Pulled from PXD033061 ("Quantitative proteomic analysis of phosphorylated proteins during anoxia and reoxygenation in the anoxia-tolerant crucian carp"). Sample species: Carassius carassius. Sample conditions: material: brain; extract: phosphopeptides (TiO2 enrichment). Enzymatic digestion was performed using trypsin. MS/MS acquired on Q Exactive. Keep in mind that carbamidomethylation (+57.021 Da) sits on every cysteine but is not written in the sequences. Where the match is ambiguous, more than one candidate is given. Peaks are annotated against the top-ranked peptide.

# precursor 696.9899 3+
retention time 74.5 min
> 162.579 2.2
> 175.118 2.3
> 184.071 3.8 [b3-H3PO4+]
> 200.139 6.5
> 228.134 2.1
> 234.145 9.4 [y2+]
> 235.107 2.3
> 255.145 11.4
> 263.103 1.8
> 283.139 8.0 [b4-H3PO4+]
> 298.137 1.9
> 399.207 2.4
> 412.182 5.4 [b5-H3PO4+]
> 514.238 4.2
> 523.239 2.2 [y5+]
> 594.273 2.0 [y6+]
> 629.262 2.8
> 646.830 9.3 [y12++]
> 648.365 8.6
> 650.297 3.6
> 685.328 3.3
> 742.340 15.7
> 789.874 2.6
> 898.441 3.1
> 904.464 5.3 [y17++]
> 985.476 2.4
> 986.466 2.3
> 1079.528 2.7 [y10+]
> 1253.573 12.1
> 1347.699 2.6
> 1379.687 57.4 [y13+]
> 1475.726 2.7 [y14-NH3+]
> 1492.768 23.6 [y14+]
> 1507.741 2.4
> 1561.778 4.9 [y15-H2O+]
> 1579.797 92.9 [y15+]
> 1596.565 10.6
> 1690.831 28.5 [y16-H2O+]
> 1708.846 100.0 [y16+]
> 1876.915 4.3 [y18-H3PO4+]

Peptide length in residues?
A total of 20 residues.

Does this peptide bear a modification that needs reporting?
Yes, it bears phosphorylation on S3.

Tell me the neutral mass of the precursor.
2087.948 Da. Working: subtract the proton mass 1.00728 from the m/z, then multiply by 3.

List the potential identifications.
GGS(+79.97)VESLSGRPQFLASSDSK
Conf.: 0.98

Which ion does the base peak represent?
The ion at m/z 1708.846 is y16+, corresponding to the last 16 residues (ESLSGRPQFLASSDSK), charge 1+.